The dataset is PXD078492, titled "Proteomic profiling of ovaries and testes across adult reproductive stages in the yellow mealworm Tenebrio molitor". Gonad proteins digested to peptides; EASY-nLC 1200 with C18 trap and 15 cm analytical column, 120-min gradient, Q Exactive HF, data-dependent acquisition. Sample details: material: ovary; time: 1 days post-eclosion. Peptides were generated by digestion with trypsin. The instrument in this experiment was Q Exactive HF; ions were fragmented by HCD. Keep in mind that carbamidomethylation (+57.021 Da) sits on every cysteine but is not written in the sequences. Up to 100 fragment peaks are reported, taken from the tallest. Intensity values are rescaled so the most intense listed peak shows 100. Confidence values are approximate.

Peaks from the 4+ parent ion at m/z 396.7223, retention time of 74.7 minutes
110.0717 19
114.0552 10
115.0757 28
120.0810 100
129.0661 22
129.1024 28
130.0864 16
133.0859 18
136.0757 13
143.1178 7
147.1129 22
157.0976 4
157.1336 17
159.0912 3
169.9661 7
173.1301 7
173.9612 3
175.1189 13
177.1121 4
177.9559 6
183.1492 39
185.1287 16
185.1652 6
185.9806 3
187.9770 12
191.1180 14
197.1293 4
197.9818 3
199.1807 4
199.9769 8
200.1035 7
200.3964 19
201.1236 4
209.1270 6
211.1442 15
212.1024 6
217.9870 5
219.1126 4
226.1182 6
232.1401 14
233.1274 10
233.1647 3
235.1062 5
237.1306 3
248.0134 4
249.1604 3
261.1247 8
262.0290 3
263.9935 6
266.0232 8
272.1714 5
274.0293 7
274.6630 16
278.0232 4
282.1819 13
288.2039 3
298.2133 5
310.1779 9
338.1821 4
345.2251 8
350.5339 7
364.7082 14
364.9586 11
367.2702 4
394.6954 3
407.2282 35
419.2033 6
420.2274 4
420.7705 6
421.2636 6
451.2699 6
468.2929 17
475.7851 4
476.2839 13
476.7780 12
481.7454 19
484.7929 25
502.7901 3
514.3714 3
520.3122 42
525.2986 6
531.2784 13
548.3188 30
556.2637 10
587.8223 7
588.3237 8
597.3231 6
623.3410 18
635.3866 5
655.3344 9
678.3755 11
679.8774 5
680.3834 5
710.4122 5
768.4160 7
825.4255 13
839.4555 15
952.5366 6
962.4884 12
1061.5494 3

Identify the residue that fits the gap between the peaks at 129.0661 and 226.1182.
Difference 97.0521, in line with proline (P) (residue mass 97.0528).

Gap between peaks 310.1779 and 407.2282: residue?
gap=97.0503; residue=proline (P); residue mass=97.0528

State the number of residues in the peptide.
The peptide has 14 residues.

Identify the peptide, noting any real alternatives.
GAPLALVHFRDPYK [high, 99%]

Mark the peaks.
110.0717 imm. H
120.0810 imm. F
129.0661 b2
129.1024 y1-H2O
130.0864 y1-NH3
136.0757 imm. Y
147.1129 y1
226.1182 b3
282.1819 internal-APL
298.2133 internal-LAL
310.1779 y2
364.7082 y12++++
364.9586 y12++++ isotope
407.2282 y3
419.2033 internal-FRD
481.7454 y7++
531.2784 y8++
556.2637 internal-HFRD
587.8223 y9++
588.3237 y9++ isotope
623.3410 y10++
679.8774 y11++
680.3834 y11++ isotope
825.4255 y6
962.4884 y7
1061.5494 y8